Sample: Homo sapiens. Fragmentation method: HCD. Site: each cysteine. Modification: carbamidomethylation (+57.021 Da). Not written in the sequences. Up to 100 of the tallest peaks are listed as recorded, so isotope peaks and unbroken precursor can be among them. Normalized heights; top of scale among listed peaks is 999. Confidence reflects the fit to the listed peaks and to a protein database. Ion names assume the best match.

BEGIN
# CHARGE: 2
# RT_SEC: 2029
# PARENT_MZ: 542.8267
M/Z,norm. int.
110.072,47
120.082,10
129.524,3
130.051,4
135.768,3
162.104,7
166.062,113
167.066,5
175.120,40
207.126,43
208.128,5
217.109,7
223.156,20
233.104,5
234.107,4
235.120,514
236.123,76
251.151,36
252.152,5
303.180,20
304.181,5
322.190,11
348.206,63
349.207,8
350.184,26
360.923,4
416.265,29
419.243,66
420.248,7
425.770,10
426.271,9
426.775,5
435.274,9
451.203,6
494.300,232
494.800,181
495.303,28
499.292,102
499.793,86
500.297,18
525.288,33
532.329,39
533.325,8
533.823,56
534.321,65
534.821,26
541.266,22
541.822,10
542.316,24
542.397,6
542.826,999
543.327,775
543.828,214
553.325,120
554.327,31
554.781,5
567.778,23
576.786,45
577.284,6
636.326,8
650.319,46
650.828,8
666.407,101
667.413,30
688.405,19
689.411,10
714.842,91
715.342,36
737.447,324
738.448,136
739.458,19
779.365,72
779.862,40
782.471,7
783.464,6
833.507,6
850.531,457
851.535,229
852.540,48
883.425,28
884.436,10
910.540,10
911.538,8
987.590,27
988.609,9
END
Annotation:
175.120,y1
303.180,y2
416.265,y3
553.325,y4
666.407,y5
737.447,y6
850.531,y7
425.770,y7++
987.590,y8
494.300,y8++
235.120,b2
348.206,b3
419.243,b4
532.329,b5
782.471,b7
910.540,b8
833.507,y7-NH3
217.109,b2-H2O
207.126,a2
533.823,p-H2O++
542.826,p++
223.156,internal-HL-CO
251.151,internal-HL
322.190,internal-HLA
435.274,internal-HLAI
110.072,imm. H
208.128,a2 isotope
236.123,b2 isotope
252.152,internal-HL isotope
304.181,y2 isotope
349.207,b3 isotope
420.248,b4 isotope
426.271,y7++ isotope
426.775,y7++ 2nd isotope
494.800,y8++ isotope
495.303,y8++ 2nd isotope
534.321,p-H2O++ isotope
534.821,p-H2O++ 2nd isotope
543.327,p++ isotope
543.828,p++ 2nd isotope
554.327,y4 isotope
667.413,y5 isotope
738.448,y6 isotope
739.458,y6 2nd isotope
851.535,y7 isotope
852.540,y7 2nd isotope
911.538,b8 isotope
Likeliest peptide: PHLAIHLQR
Est. probability: 99%
Formula: C49H81N17O11
Theoretical neutral mass: 1083.6301 Da
Share of listed intensity explained: 84%
Bonds covered: 8 of 8
Organism: Homo sapiens
Observed mass: 1083.639 Da
Order taken from the database: none